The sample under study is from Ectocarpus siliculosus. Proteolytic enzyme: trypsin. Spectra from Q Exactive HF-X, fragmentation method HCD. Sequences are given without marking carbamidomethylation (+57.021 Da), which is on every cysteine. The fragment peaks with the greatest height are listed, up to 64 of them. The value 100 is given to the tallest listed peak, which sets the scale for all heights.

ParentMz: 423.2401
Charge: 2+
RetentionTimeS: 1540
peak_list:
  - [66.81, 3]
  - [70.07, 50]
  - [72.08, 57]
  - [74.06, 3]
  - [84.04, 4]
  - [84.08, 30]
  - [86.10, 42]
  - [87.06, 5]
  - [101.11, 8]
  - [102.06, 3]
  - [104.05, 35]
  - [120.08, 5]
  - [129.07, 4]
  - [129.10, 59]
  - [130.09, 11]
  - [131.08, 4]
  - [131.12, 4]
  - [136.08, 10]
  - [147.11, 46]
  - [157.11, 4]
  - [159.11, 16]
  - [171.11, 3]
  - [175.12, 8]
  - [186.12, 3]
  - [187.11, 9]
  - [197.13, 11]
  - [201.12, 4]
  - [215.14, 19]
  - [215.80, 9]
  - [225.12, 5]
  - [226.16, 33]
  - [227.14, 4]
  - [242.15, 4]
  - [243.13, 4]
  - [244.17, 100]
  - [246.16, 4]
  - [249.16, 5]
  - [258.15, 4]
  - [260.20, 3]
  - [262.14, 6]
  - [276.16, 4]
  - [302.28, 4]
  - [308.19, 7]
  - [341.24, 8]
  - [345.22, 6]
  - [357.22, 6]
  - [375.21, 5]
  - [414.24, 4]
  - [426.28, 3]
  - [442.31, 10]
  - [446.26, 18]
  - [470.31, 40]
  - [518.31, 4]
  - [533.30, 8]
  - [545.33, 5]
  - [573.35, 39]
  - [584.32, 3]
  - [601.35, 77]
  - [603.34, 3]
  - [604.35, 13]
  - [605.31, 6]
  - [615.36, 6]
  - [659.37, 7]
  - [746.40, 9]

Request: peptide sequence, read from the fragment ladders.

Converting the precursor at m/z 423.2401 (2+) to neutral mass gives 844.466 Da.

y series from the C-terminal end, starting value H2O + H+ (19.018):
y1 147.11: +128.09 = K
y2 276.16: +129.05 = E
y4 446.26: +170.10 = possibly A + V, or G + L/I (order not shown)
y5 545.33: +99.07 = V
y6 659.37: +114.04 = N
y7 746.40: +87.03 = S
Delta (MH+ - last y): 99.07 = V

Result: VSNV[170.10 Da]EK, incomplete where a mass is shown.

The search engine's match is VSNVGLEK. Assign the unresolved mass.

The gap of 170.10 is GL, calculated 170.106.
Whole peptide: calculated 844.465 Da, measured 844.466.

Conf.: secure, 99%
Explained peaks:
ion	m/z
y(1)-H2O	129.10
imm. V	72.08
y(1)	147.11
imm. L/I	86.10
imm. K-NH3	84.08
y(4)	446.26
a(2)	159.11
y(1)-NH3	130.09
y(7)	746.40
b(2)	187.11
imm. K	101.11
y(6)	659.37
y(5)	545.33
imm. N	87.06
y(2)-H2O	258.15
y(2)	276.16
imm. E-H2O	84.04
imm. E	102.06